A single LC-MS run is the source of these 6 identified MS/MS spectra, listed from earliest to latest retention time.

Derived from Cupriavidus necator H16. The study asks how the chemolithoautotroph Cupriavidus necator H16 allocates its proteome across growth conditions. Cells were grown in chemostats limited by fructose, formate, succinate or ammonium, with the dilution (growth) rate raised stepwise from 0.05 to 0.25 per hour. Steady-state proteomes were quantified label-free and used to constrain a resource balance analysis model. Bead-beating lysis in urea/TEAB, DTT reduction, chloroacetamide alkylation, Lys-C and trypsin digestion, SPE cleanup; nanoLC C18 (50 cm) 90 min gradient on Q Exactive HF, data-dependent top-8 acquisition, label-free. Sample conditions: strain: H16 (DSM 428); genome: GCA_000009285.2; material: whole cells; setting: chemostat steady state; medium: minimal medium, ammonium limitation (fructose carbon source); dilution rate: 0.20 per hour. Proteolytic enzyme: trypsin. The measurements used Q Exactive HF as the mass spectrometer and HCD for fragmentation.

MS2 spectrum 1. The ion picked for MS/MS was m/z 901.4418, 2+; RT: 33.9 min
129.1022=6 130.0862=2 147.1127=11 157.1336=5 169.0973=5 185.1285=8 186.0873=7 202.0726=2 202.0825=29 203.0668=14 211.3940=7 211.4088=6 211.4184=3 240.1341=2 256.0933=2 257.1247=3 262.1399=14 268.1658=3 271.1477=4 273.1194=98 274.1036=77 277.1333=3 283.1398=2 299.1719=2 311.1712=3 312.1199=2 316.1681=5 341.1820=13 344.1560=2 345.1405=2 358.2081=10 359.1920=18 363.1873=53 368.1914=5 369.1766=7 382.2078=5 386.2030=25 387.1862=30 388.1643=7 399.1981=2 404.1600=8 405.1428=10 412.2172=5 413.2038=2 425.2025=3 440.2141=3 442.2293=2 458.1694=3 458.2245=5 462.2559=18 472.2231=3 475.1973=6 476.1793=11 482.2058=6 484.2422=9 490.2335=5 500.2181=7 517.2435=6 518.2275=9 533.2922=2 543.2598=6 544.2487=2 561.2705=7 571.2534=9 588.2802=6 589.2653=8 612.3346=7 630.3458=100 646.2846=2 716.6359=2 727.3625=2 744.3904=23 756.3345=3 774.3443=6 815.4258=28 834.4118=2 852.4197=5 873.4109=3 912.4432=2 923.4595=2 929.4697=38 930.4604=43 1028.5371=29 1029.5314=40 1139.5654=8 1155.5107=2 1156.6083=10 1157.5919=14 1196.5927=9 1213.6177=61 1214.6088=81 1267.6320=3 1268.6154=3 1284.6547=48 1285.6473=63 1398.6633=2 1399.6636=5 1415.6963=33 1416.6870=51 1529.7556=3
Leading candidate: SN(deam)AIMAGQVNANPAVTDK
Confidence: very likely, 90%
Could also be: SNAIMAGQ(deam)VNANPAVTDK (long shot, 5%)
Same sequence; the site is what is uncertain.
What each peak is for the leading candidate:
mz,ion
630.3458,y6
274.1036,b3
1285.6473,y13 M+1
1213.6177,y12
363.1873,y3
1284.6547,y13
929.4697,y9
1415.6963,y14
387.1862,b4
1028.5371,y10
815.4258,y8
744.3904,y7
359.1920,a4
462.2559,y4
203.0668,b2
262.1399,y2
147.1127,y1
1196.5927,y12-NH3
518.2275,b5
571.2534,b6-H2O
484.2422,internal-PAVTD
185.1285,internal-AI
589.2653,b6
1139.5654,y11-NH3
369.1766,b4-H2O
388.1643,internal-MAGQ
186.0873,internal-GQ
500.2181,b5-H2O
612.3346,y6-H2O
561.2705,a6
129.1022,y1-H2O
774.3443,b8
157.1336,internal-AI-CO
382.2078,internal-NPAV
316.1681,internal-AIM
169.0973,internal-PA
490.2335,a5
756.3345,b8-H2O
873.4109,b9
268.1658,internal-PAV
1267.6320,y13-NH3
257.1247,internal-AGQ
1155.5107,b12-NH3
256.0933,b3-H2O
533.2922,y5
130.0862,y1-NH3
646.2846,b7
912.4432,y9-NH3
1398.6633,y14-NH3
399.1981,internal-GQVN
283.1398,internal-ANP
727.3625,y7-NH3

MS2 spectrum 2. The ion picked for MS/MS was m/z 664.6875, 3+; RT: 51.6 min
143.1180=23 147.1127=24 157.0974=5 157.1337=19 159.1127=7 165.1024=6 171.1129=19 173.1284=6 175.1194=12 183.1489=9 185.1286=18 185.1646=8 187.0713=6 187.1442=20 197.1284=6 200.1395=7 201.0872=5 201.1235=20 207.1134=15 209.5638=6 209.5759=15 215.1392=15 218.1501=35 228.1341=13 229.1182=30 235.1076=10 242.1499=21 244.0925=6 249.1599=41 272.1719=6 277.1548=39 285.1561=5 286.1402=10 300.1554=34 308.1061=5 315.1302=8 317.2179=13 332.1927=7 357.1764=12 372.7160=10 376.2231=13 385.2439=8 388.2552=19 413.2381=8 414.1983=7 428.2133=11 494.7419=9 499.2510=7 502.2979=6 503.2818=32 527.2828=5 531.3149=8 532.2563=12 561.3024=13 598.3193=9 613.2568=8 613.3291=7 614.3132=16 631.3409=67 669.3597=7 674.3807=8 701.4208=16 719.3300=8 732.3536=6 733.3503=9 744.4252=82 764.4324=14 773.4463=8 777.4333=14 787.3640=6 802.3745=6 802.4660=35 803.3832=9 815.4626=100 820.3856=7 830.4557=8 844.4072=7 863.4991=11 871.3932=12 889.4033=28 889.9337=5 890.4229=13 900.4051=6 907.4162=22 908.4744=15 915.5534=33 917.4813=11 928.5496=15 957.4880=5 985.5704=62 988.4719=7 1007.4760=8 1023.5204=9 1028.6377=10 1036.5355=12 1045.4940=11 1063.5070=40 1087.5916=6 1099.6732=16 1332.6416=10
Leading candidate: YIVQGN(deam)GSSVGLALQDAVAK as its M+1 isotope
Confidence: very likely, 90%
What each peak is:
mz,ion
815.4626,y8
744.4252,y7
631.3409,y6
985.5704,y10
249.1599,a2
1063.5070,b11
277.1548,b2
218.1501,y2
503.2818,y5
889.4033,b9-H2O
147.1127,y1
143.1180,internal-GL-CO
907.4162,b9
242.1499,internal-LQ
201.1235,y2-NH3
171.1129,internal-GL
157.1337,internal-LA-CO
388.2552,y4
185.1286,internal-LA
614.3132,y6-NH3
928.5496,y9
376.2231,b3
228.1341,internal-VQ
561.3024,b5
317.2179,y3
357.1764,internal-LQD
428.2133,internal-ALQD
1045.4940,b11-H2O
286.1402,internal-DAV
372.7160,y7++
733.3503,b7
803.3832,b8-H2O M+1
315.1302,internal-QDA
613.3291,y6-H2O
820.3856,b8
414.1983,internal-QDAV
988.4719,b10-H2O
159.1127,y3++
200.1395,y2-H2O
244.0925,internal-QD
802.3745,b8-H2O
187.0713,internal-DA
285.1561,internal-VQG
157.0974,internal-VG

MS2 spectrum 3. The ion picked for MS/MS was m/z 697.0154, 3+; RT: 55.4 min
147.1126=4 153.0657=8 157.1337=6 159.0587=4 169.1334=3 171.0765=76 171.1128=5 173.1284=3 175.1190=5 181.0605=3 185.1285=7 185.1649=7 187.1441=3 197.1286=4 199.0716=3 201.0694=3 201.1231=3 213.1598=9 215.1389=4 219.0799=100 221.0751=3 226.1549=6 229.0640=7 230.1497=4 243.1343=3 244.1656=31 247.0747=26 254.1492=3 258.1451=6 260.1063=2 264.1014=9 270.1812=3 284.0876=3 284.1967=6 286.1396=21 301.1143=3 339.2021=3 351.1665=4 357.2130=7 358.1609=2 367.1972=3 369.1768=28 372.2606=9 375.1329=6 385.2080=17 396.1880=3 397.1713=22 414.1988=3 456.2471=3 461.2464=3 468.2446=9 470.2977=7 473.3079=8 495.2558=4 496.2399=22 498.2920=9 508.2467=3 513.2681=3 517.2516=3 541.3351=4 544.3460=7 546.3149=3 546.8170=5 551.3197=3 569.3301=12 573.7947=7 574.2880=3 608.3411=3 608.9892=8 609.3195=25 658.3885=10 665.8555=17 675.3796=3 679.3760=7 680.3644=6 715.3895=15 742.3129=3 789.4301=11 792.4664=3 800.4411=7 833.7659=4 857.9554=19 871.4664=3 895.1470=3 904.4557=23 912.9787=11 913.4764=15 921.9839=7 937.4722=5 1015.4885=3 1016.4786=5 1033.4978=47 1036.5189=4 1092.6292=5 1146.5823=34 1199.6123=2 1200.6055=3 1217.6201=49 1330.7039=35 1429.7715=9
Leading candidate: DMQN(deam)GIVLAIEDMNATKPK
Confidence: near certain, 99%
What each peak is:
mz,ion
219.0799,a2
1217.6201,y11
1033.4978,y9
1330.7039,y12
1146.5823,y10
244.1656,y2
247.0747,b2
609.3195,y11++
904.4557,y8
286.1396,internal-N(deam)GI
857.9554,y16++
665.8555,y12++
385.2080,internal-N(deam)GIV
913.4764,y17-NH3++
715.3895,y13++
912.9787,y17-H2O++
789.4301,y7
658.3885,y6
372.2606,y3
1429.7715,y13
213.1598,internal-IV
473.3079,y4
544.3460,y5
229.0640,b2-H2O
921.9839,y17++
185.1285,internal-LA
185.1649,internal-IV-CO
800.4411,y15++
573.7947,y10++
157.1337,internal-LA-CO
226.1549,y2-H2O
284.1967,internal-VLA
375.1329,b3
171.1128,internal-GI
1016.4786,y9-NH3
147.1126,y1
215.1389,internal-IE-CO
230.1497,internal-TK
243.1343,internal-IE
1015.4885,y9-H2O
1200.6055,y11-H2O M+1
517.2516,y9++
270.1812,internal-GIV
742.3129,b7-NH3
414.1988,internal-QN(deam)GI
508.2467,y9-H2O++
301.1143,internal-QN(deam)G
1199.6123,y11-H2O
358.1609,internal-IED
260.1063,internal-MQ

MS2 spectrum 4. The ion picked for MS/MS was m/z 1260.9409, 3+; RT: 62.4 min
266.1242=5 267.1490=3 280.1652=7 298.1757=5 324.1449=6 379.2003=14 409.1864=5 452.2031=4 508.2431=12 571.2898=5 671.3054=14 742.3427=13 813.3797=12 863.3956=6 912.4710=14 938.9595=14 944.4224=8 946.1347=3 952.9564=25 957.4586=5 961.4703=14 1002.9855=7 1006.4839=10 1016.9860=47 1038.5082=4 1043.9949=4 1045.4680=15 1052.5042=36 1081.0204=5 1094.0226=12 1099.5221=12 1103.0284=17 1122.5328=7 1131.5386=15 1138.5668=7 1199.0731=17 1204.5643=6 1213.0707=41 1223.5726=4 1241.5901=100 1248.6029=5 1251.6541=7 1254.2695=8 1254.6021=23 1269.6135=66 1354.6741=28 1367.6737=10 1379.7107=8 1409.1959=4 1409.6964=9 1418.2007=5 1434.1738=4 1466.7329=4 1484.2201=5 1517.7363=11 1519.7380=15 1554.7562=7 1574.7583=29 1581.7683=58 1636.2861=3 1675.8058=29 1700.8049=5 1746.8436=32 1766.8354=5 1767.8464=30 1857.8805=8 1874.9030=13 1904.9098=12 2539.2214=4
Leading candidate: FFNFLSRPEIQSDWHQATGYLPVTMAAYEMTK as its M+2 isotope
Confidence: near certain, 99%
What each peak is:
mz,ion
1241.5901,y11
1269.6135,b21++
1581.7683,b13
1016.9860,b16++
1213.0707,b20++
1052.5042,b17++
1746.8436,y16
1767.8464,b14
1574.7583,y14
1675.8058,y15
1354.6741,y12
952.9564,b15++
1254.6021,p-NH3+++
1103.0284,b18++
1045.4680,y9
1131.5386,b19++
671.3054,y5
379.2003,y3
912.4710,b7
1874.9030,y17
742.3427,y6
1099.5221,y19++
1094.0226,b18-H2O++
1904.9098,b15
813.3797,y7
508.2431,y4
1517.7363,y13
1006.4839,y18++
1367.6737,b23++
1409.6964,b24-NH3++
1857.8805,y17-NH3
1379.7107,b11
944.4224,y8
1254.2695,p-H2O+++
280.1652,internal-PVT-H2O
1122.5328,b19-H2O++
1554.7562,b27++
1251.6541,b10
1138.5668,b9
1204.5643,b20-NH3++
324.1449,internal-WH
1700.8049,b29++
409.1864,b3
571.2898,internal-PVTMAA
266.1242,internal-HQ
298.1757,internal-PVT
1418.2007,b24++
452.2031,internal-WHQ
1223.5726,y11-H2O
1466.7329,b12
1043.9949,b17-NH3++
1409.1959,b24-H2O++
1434.1738,y25++
267.1490,a2
1636.2861,b28++

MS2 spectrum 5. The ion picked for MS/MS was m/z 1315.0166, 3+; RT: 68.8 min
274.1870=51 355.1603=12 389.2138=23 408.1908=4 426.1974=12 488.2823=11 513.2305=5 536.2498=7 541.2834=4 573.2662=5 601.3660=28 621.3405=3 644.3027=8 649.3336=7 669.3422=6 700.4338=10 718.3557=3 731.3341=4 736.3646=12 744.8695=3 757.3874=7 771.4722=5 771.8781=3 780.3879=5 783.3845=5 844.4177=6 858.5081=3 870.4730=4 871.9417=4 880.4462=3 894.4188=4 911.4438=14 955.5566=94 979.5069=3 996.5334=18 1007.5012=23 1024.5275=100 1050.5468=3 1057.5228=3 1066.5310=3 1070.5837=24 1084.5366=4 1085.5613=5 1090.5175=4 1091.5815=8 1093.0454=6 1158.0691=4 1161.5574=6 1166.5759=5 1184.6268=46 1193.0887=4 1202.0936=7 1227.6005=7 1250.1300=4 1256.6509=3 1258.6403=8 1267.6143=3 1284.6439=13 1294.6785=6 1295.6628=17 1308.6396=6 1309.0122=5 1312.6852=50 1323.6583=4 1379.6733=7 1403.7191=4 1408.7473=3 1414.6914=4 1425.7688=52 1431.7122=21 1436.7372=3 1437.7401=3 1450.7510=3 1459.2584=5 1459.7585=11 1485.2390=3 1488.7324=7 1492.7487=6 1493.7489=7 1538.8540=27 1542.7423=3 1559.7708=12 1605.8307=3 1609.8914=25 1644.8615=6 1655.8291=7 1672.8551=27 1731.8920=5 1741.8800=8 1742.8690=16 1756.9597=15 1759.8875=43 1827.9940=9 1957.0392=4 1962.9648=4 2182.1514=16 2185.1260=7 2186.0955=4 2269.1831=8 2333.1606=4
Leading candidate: QRQQQNQLPYFGALSPQEAFALLQNDPSAVLVDVR as its M+2 isotope
Confidence: near certain, 99%
What each peak is:
mz,ion
1024.5275,b8
955.5566,y9
1425.7688,y13
274.1870,y2
1312.6852,y12
1184.6268,y11
1759.8875,b15
601.3660,y5
1672.8551,b14
1538.8540,y14
1609.8914,y15
1070.5837,y10
389.2138,y3
1007.5012,b8-NH3
1431.7122,b11
996.5334,a8
1295.6628,y12-NH3
2182.1514,y20
1742.8690,b15-NH3
1756.9597,y16
911.4438,b7
1284.6439,b10
355.1603,internal-PQE
1559.7708,b13
426.1974,internal-PQEA
736.3646,b12-NH3++
488.2823,y4
1459.7585,y27++ M+1
700.4338,y6
1827.9940,y17
2269.1831,y21
1741.8800,b15-H2O
1091.5815,y20++
644.3027,internal-PQEAFA
1258.6403,b22++
1202.0936,b21++
536.2498,internal-PYFGA
649.3336,internal-PYFGAL
1488.7324,b12
1655.8291,b14-NH3
1493.7489,b26++
1644.8615,a14
1093.0454,b19++
669.3422,b5
1294.6785,y12-H2O
1731.8920,a15
783.3845,b6
780.3879,b13++
1459.2584,y27++
573.2662,internal-PQEAF
1166.5759,b20++
771.4722,y7
1403.7191,a11
1250.1300,b22-NH3++
1158.0691,b20-NH3++
894.4188,b7-NH3
870.4730,y16-NH3++
1414.6914,b11-NH3
871.9417,b15-NH3++
541.2834,b4
1957.0392,y18
408.1908,internal-PYF
1084.5366,b19-NH3++
1193.0887,b21-H2O++
1057.5228,b18++
880.4462,b15++
1485.2390,b26-NH3++
1267.6143,b10-NH3
858.5081,y8
1408.7473,y13-NH3
744.8695,b12++
771.8781,b13-NH3++
1542.7423,b13-NH3
1256.6509,a10
1450.7510,y27-NH3++

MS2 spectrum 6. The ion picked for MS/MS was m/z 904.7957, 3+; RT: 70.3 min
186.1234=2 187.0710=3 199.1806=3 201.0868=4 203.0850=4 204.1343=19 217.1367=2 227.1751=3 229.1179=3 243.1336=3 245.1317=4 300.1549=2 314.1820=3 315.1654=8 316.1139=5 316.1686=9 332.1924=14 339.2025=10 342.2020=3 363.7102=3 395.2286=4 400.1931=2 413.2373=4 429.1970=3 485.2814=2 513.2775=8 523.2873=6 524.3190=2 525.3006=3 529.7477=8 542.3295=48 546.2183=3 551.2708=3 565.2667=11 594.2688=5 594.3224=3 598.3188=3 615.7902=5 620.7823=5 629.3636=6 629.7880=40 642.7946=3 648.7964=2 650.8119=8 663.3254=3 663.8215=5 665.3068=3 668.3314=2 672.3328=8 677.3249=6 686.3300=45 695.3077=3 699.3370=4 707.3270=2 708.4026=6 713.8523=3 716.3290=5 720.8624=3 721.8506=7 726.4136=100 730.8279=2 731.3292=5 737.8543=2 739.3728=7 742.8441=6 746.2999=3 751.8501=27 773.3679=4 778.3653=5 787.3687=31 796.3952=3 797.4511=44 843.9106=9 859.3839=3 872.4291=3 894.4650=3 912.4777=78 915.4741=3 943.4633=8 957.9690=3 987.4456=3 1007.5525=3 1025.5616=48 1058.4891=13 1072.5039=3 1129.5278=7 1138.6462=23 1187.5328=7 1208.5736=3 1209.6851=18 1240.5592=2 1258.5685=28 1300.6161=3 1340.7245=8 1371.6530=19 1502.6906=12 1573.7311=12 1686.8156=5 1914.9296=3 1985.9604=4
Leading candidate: ADGRLPEGFDAELMALLDAPSPLQGK as its M+1 isotope
Confidence: near certain, 99%
What each peak is:
mz,ion
726.4136,y7
912.4777,y9
1025.5616,y10
542.3295,y5
686.3300,b13++
797.4511,y8
629.7880,b12++
787.3687,b15++
1258.5685,b12
751.8501,b14++
1138.6462,y11
1371.6530,b13
204.1343,y2
1209.6851,y12
332.1924,y3
1058.4891,b10
1502.6906,b14
1573.7311,b15
565.2667,b11++
339.2025,internal-PLQ
843.9106,b16++
316.1686,internal-LMA
529.7477,b10++
943.4633,b9
1340.7245,y13
315.1654,y3-NH3
513.2775,b5
739.3728,b7
1129.5278,b11
523.2873,internal-PSPLQ
629.3636,y6
677.3249,b13-H2O++
742.8441,b14-H2O++
708.4026,y7-H2O
620.7823,b12-H2O++
316.1139,internal-DAE
1686.8156,b16
778.3653,b15-H2O++
395.2286,internal-PSPL
201.0868,internal-AE
203.0850,internal-MA
1985.9604,b19
413.2373,internal-ALLD
245.1317,internal-LM
342.2020,internal-LLD
429.1970,internal-DAEL
314.1820,y3-H2O
894.4650,y9-H2O
199.1806,internal-LL-CO
796.3952,b8
227.1751,internal-LL
957.9690,b18++
525.3006,y5-NH3
187.0710,b2
546.2183,internal-PEGFD
1914.9296,b18
1007.5525,y10-H2O
229.1179,internal-LD
363.7102,y7++
243.1336,internal-EL
217.1367,internal-LM-CO
400.1931,b4
1240.5592,b12-H2O
300.1549,internal-LDA
186.1234,y2-H2O
485.2814,a5